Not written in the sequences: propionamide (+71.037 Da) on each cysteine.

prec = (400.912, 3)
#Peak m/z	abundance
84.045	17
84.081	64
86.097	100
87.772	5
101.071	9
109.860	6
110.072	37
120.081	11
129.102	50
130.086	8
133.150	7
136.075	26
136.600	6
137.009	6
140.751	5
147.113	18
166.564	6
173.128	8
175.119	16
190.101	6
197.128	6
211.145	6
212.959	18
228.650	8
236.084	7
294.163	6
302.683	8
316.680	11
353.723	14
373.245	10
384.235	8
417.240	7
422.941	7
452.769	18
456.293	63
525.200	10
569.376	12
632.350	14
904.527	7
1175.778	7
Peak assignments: 175.119: y1; 456.293: y4; 228.650: y4^2; 569.376: y5; 353.723: y6^2; 904.527: y8; 452.769: y8^2; 632.350: b6; 316.680: b6^2; 211.145: int(LP); 84.081: imm(K-NH3); 86.097: imm(L/I); 110.072: imm(H)
Candidate peptides:
1. KPAPTHLPLAR: 0.99
Modifications: none
Theoretical neutral mass: 1199.7139 Da
Bonds covered: 5 of 10
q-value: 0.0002
Source protein: Dehydrogenase/reductase SDR family member 12 (DHRS12, A6QP05)
Measured neutral mass: 1199.714 Da

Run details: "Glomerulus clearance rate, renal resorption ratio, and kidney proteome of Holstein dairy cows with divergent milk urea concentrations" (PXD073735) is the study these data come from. The material is from Bos taurus. Conditions of this sample: strain: German Holstein; material: kidney cortex and medulla; medium: total mixed ration, 15% crude protein. Protein cleavage by trypsin. Instrument = Q Exactive HF.